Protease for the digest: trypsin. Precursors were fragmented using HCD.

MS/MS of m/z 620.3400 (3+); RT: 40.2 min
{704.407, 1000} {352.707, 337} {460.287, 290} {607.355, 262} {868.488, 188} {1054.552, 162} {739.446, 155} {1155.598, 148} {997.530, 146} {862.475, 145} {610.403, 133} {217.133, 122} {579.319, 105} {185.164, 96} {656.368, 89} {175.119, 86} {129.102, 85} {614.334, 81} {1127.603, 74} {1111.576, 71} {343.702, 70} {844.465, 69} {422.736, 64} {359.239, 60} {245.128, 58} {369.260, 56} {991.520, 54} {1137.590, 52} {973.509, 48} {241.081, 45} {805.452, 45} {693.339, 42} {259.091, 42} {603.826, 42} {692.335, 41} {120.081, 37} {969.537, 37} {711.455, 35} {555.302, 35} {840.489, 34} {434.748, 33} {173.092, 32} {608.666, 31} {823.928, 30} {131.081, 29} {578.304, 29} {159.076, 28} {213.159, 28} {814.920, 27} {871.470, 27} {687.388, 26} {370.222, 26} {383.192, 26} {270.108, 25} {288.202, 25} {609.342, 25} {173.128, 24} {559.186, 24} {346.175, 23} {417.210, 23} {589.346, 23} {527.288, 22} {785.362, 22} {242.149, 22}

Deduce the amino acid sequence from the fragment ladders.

For the precursor at m/z 620.3400 in charge state 3+, the neutral mass is 1857.998 Da.

y ladder, read from the C-terminal end, beginning with water plus a proton (19.018):
y1 175.119: +156.101 = R
y2 288.202: +113.083 = L/I
y3 359.239: +71.037 = A
y4 460.287: +101.048 = T
y5 607.355: +147.068 = F
y6 704.407: +97.052 = P
y7 805.452: +101.045 = T
y8 862.475: +57.023 = G
y9 991.520: +129.045 = E
The last y ion falls 867.49 short of MH+, which corresponds to an unresolved gap

b-ion ladder, read starting at the N-terminus, from a single proton (1.007):
b2 213.159: +212.152 = maybe L/I + V; order not shown
b3 369.260: +156.101 = R
b5 610.403: +241.143 = maybe L/I + Q; order not shown
b6 739.446: +129.043 = E
b7 868.488: +129.042 = E
b8 997.530: +129.042 = E
b9 1054.552: +57.022 = G
b10 1155.598: +101.046 = T

What the steps support is [212.152]R[241.143]EEEGTPFTALR; they leave the rest open. L is written for L/I.

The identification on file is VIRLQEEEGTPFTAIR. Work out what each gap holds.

- VI: calculated 212.152, observed 212.152
- LQ: calculated 241.143, observed 241.143
Peptide mass: 1857.995 Da (calculated).

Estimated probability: 0.99
Peak labels:
  175.119 y1
  288.202 y2
  359.239 y3
  460.287 y4
  607.355 y5
  704.407 y6
  352.707 y6++
  805.452 y7
  862.475 y8
  991.520 y9
  823.928 y14++
  213.159 b2
  369.260 b3
  610.403 b5
  739.446 b6
  370.222 b6++
  868.488 b7
  434.748 b7++
  997.530 b8
  1054.552 b9
  1155.598 b10
  578.304 b10++
  589.346 y5-H2O
  343.702 y6-H2O++
  844.465 y8-H2O
  422.736 y8-H2O++
  973.509 y9-H2O
  814.920 y14-H2O++
  871.470 y15-H2O++
  1137.590 b10-H2O
  185.164 a2
  711.455 a6
  840.489 a7
  969.537 a8
  1127.603 a10
  614.334 p-H2O+++
  131.081 internal GT-CO
  159.076 internal GT
  173.092 internal TA
  217.133 internal PF-CO
  241.081 internal EE-H2O
  242.149 internal LQ
  245.128 internal PF
  259.091 internal EE
  346.175 internal TPF
  417.210 internal PFTA
  120.081 imm(F)